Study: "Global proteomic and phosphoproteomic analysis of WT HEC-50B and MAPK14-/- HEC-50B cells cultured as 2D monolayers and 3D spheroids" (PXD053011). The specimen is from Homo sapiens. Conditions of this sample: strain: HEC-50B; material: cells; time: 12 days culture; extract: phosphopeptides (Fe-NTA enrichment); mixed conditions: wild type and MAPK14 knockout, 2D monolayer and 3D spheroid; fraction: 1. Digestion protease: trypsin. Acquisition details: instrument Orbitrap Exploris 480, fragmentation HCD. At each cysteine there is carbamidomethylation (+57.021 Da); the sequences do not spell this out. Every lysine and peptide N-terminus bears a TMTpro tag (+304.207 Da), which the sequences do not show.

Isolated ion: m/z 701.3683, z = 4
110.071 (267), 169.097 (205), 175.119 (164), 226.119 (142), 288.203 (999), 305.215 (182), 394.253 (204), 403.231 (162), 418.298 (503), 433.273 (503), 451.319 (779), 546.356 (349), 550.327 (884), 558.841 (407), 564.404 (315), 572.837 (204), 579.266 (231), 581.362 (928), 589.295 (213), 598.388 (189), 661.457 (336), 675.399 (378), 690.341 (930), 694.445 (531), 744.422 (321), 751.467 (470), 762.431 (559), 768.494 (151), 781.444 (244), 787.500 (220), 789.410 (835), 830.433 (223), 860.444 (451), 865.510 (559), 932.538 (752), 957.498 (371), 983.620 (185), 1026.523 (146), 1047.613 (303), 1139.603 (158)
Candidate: QLESIGIPQFHS(+79.97)PVGS(+79.97)PLK, probability 99%
Modifications: phosphorylation on S12 and phosphorylation on S16
Formula: C109[13C]14H200N26[15N]4O39P2
Calculated mass: 2801.4415 Da
Precursor error: +0.9 ppm
Share of listed intensity explained: 35%
Protein: Mitogen-activated protein kinase 6 (MAPK6, Q16659)
Residues: 673-691
Protein's organism: Homo sapiens
Neutral mass: 2801.444 Da
Residues whose order the peaks leave open: I5-G6, I7-S16
Peaks accounted for: 110.07 is imm H; 305.22 is whole tag; 394.25 is y5-H3PO4(2+); 433.27 is b1; 451.32 is y1; 546.36 is b2; 564.40 is y2; 661.46 is y3; 675.40 is b3; 744.42 is b4-H2O; 762.43 is b4; 787.50 is y5-H3PO4; 830.43 is y12-H3PO4(2+); 932.54 is b6; 983.62 is y7-H3PO4